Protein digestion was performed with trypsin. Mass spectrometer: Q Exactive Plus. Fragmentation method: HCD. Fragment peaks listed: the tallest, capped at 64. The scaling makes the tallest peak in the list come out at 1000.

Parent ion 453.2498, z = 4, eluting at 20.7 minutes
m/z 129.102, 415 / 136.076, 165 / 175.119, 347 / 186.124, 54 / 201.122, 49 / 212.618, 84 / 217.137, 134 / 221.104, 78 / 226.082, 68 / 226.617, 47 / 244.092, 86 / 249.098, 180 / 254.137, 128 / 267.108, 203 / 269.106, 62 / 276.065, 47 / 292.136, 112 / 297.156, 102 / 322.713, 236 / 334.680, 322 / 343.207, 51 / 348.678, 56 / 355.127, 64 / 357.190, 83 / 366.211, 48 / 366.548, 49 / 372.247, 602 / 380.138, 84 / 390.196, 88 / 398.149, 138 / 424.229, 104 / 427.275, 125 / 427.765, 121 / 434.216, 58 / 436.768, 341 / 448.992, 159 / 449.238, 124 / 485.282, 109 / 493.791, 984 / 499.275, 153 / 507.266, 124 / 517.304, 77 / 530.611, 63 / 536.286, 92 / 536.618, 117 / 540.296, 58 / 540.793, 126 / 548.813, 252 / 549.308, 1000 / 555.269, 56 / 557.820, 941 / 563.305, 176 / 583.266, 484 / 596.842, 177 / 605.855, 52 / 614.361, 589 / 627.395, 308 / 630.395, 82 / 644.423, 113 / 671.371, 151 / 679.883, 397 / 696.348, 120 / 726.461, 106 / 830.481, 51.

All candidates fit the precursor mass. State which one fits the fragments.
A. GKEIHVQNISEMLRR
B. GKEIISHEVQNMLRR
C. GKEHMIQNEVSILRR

(C)
Per candidate, the matched b and y ions number 3 for A, 3 for B and 16 for C.

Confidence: near certain
Peak assignments: 175.119 is y1 | 186.124 is b2 | 201.122 is int SI | 226.082 is int NE-H2O | 226.617 is b4^2 | 244.092 is int NE | 249.098 is int EH-H2O | 267.108 is int EH | 269.106 is int HM | 292.136 is b5^2 | 297.156 is b3-H2O | 322.713 is y5^2 | 348.678 is b6^2 | 372.247 is y6^2 | 380.138 is int EHM-H2O | 398.149 is int EHM | 427.275 is y3-NH3 | 427.765 is y7-H2O^2 | 434.216 is b4-H2O | 436.768 is y7^2 | 448.992 is parent-NH3^4 | 449.238 is parent-NH3^4 M+1 | 485.282 is y8-NH3^2 | 493.791 is y8^2 | 499.275 is y12^3 | 548.813 is y9-H2O^2 | 549.308 is y9-NH3^2 | 555.269 is a5 | 557.820 is y9^2 | 583.266 is b5 | 605.855 is y10-NH3^2 | 614.361 is y10^2 | 627.395 is y5-NH3 | 644.423 is y5 | 671.371 is y11-NH3^2 | 679.883 is y11^2 | 696.348 is b6 | 726.461 is y6-NH3